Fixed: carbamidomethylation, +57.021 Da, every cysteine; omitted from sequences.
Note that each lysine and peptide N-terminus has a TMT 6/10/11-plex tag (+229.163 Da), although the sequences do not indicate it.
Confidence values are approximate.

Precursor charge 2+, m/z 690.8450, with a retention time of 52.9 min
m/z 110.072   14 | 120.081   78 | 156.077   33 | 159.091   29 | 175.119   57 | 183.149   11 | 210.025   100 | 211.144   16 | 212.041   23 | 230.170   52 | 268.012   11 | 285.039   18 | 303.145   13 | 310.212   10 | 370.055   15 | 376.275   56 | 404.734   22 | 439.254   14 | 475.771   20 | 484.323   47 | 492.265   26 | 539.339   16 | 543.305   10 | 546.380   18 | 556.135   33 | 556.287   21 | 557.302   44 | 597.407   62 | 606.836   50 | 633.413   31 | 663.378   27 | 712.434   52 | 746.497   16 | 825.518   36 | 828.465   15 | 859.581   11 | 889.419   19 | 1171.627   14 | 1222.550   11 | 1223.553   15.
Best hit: FDFGESFFR [high]
PTMs: only the fixed ones
Elemental formula: C64[13C]4H90N13[15N]O17
Monoisotopic mass: 1379.6713 Da
Backbone bonds with an ion: 3 of 8
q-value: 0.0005
Protein's organism: Oceanidesulfovibrio marinus
Order not fixed by the main ion series: F1-D2, F3-E5, S6-F8
Peak annotations:
m/z 110.072   14 none | 120.081   78 immonium F | 156.077   33 none | 159.091   29 none | 175.119   57 y(1) | 183.149   11 none | 210.025   100 none | 211.144   16 none | 212.041   23 none | 230.170   52 cleaved tag | 268.012   11 none | 285.039   18 none | 303.145   13 none | 310.212   10 none | 370.055   15 none | 376.275   56 none | 404.734   22 none | 439.254   14 none | 475.771   20 none | 484.323   47 none | 492.265   26 b(2) | 539.339   16 none | 543.305   10 none | 546.380   18 none | 556.135   33 none | 556.287   21 y(4) | 557.302   44 none | 597.407   62 none | 606.836   50 none | 633.413   31 none | 663.378   27 none | 712.434   52 none | 746.497   16 none | 825.518   36 none | 828.465   15 none | 859.581   11 none | 889.419   19 y(7) | 1171.627   14 none | 1222.550   11 none | 1223.553   15 none.

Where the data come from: Source species: Oceanidesulfovibrio marinus. Sample details: run type: fraction series; strain: CS1; material: cells. Protein cleavage by trypsin. The spectra come from Q Exactive Plus, and fragmentation was by HCD.